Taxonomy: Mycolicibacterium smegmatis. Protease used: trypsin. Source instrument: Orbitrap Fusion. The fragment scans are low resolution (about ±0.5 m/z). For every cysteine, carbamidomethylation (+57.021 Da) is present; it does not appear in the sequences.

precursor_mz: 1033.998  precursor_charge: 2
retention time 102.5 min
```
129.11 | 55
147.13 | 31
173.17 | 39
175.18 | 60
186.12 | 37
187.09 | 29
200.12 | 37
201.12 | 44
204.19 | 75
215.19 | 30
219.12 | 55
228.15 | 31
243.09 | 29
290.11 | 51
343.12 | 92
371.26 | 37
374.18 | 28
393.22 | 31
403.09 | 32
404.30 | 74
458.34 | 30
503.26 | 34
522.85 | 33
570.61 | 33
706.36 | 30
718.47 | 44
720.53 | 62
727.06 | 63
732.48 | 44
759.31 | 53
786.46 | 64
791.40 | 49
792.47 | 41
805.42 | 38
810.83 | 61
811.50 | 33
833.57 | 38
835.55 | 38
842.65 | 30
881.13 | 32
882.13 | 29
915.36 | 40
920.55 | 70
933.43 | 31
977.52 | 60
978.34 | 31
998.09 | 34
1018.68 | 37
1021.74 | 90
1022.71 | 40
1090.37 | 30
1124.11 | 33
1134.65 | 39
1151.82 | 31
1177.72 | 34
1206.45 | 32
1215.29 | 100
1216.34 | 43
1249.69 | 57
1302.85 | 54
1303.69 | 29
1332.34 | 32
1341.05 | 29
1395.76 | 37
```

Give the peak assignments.
720.53 is y6+, 833.57 is y7+ +L, 920.55 is y8+ +S, 1021.74 is y9+ +T, 1134.65 is y10+ +I, 1249.69 is y11+ +D, 718.47 is y12++ +W, 933.43 is b9+, 147.13 is a2+, 175.18 is y1+ or b2+, 1022.71 is y9+ M+1

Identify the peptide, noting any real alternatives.
SSLDDGGWDITSLTTETIR
Reliability: firm, 99%
Competing matches: nothing close

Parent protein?
Transferase (MSMEI_2967, I7G8A2), residues 177 to 195.

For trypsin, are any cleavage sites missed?
No missed sites.

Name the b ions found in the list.
b9.

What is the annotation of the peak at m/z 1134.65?
That peak, m/z 1134.65, is y10+: the last 10 residues (ITSLTTETIR), charge 1+.